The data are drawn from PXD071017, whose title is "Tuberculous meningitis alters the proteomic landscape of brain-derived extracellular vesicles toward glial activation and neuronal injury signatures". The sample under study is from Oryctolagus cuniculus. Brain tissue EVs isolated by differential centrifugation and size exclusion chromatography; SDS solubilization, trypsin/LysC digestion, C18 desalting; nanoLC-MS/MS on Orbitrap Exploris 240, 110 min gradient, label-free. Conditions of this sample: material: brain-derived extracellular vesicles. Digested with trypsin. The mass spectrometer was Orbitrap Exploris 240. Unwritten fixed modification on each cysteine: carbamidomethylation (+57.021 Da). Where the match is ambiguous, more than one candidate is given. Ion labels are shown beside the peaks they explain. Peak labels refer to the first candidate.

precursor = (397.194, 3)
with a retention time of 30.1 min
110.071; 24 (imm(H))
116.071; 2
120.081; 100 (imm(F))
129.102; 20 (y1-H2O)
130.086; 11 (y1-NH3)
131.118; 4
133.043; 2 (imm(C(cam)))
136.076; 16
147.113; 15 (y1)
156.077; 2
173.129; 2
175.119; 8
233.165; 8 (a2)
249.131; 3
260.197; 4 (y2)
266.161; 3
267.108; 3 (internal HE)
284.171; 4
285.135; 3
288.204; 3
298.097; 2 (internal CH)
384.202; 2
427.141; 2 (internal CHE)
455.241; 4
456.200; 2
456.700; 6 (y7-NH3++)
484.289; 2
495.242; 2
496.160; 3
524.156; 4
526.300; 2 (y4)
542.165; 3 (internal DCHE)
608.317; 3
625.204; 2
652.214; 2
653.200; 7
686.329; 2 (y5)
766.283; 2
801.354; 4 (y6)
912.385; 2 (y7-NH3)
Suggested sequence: FLQDCHELK (0.99)
Calculated mass: 1188.5597 Da | Matched intensity: 71% | From protein: Spectrin beta chain (SPTBN2, G1T7I5) | Species: Oryctolagus cuniculus | Precursor neutral mass: 1188.560 Da